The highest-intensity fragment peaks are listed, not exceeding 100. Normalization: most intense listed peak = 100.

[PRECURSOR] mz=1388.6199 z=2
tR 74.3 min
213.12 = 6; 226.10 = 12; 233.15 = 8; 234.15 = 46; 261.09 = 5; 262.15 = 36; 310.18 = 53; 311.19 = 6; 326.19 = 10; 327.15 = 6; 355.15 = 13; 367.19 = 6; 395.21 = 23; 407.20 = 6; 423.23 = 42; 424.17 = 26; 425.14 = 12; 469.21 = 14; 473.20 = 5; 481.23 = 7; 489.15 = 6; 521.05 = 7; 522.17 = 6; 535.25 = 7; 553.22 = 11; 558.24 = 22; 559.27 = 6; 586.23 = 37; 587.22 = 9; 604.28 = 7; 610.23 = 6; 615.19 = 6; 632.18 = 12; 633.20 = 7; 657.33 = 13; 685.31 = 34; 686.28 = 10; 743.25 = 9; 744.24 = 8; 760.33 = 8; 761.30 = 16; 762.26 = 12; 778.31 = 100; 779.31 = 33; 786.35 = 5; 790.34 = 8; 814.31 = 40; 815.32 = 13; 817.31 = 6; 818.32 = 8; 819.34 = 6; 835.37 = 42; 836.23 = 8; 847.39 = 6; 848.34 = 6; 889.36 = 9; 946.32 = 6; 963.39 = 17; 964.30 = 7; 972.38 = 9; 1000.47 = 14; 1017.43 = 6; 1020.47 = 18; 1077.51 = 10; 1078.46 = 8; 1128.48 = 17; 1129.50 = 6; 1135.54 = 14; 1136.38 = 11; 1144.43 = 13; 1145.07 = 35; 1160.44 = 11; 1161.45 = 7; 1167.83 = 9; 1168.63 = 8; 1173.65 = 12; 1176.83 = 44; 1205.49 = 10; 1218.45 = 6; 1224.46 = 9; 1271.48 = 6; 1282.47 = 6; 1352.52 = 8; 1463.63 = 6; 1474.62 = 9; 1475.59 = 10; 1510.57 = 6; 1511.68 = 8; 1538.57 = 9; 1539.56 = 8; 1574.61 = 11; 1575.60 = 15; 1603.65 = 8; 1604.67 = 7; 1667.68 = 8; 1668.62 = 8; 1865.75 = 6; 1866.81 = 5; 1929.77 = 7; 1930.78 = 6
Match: [+57.0215]-GFYPPDIYVEWQM[+15.9949]NGQPQENYK
Match probability: 0.70
Interpreted peaks: y2 = 310.18, y3 = 424.17, y4 = 553.22, y6 = 778.31, y8 = 963.39, y9 = 1077.51, y10 = 1224.46, y11 = 1352.52, y12 = 1538.57, y13 = 1667.68, y15 = 1929.77, y18^2 = 1128.48, y19^2 = 1176.83, b2 = 262.15, b3 = 425.14, b4 = 522.17, b7 = 847.39, y4-H2O = 535.25, y6-H2O = 760.33, y6-NH3 = 761.30, y7-NH3 = 889.36, y8-NH3 = 946.32, a2 = 234.15, y6 13C = 779.31, y8 13C = 964.30, y9 13C = 1078.46, y12 13C = 1539.56, y13 13C = 1668.62, y15 13C = 1930.78

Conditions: The sample was obtained from Plasmodium berghei ANKA. Conditions of this sample: strain: ANKA; material: purified gametocytes; extract: co-immunoprecipitation, on-bead trypsin digest. Protease: trypsin. The instrument in this experiment was Orbitrap Fusion Lumos. The fragment scans are low resolution (about ±0.5 m/z).